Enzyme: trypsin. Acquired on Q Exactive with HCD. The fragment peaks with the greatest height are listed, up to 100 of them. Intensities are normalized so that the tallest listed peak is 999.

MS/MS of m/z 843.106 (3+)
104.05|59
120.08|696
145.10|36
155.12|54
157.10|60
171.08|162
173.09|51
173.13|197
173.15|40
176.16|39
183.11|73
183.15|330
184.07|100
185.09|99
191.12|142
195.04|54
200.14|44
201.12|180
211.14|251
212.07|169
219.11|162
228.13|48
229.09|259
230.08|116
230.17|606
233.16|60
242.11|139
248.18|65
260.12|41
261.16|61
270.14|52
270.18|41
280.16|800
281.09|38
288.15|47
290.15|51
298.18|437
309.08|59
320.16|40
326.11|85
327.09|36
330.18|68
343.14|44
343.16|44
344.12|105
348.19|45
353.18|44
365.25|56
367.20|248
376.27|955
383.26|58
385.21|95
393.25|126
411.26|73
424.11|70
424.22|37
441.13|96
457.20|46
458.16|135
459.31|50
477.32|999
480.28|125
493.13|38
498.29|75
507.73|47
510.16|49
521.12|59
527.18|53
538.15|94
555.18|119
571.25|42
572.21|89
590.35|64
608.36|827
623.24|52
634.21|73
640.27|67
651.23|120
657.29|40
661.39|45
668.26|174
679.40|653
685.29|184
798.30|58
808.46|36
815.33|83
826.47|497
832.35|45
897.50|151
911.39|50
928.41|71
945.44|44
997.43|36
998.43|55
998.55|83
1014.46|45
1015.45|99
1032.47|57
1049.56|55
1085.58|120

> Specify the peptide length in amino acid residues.
21 residues in total.

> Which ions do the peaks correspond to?
y1 +K[TMT6plex] at 376.27; y2 +T at 477.32; y3 +M at 608.36; y4 +A at 679.40; y5 +F at 826.47; y6 +A at 897.50; y7 +T at 998.55; y8 +S at 1085.58; b2 +NN at 229.09; b3 +N at 343.14; b4 +D at 458.16; b5 +N at 572.21; b6 +I at 685.29; b7 +F at 832.35; b8 +L at 945.44; b9 +S at 1032.47; y2-H2O at 459.31; y3-H2O at 590.35; y4-H2O at 661.39; y5-H2O at 808.46; b2-NH3 at 212.07; b3-NH3 at 326.11; b4-NH3 at 441.13; b5-NH3 at 555.18; b6-NH3 at 668.26; b7-NH3 at 815.33; b8-NH3 at 928.41; b9-H2O at 1014.46; b9-NH3 at 1015.45; a6 at 657.29; internal TA-CO at 145.10; internal SP-CO at 157.10; internal TA at 173.09; internal LS-CO at 173.13; internal LS-H2O at 183.11; internal PL-CO at 183.15; internal SP at 185.09; internal AF-CO at 191.12; internal NI-CO at 200.14; internal LS at 201.12; internal PL at 211.14; internal AF at 219.11; internal NI at 228.13; internal ND at 230.08; internal IF-CO at 233.16; internal STA-H2O at 242.11; internal STA at 260.12; internal IF at 261.16; internal SIS-H2O at 270.14; internal LSP-H2O at 280.16; internal SIS at 288.15; internal AFA at 290.15; internal LSP at 298.18; internal TAF at 320.16; internal FLS-H2O at 330.18; internal DNI at 343.16; internal NND at 344.12; internal FLS at 348.19; internal SPLS at 385.21; internal LSPL at 411.26; internal NDNI at 457.20; internal PLSIS at 498.29; imm. M at 104.05; imm. F at 120.08; cleaved tag at 230.17

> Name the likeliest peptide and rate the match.
NNNDNIFLSPLSISTAFAMTK[TMT6plex]
Reliability: confident, 99%

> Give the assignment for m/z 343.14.
For m/z 343.14, the assignment is b3: the first 3 residues (NNN), charge 1+.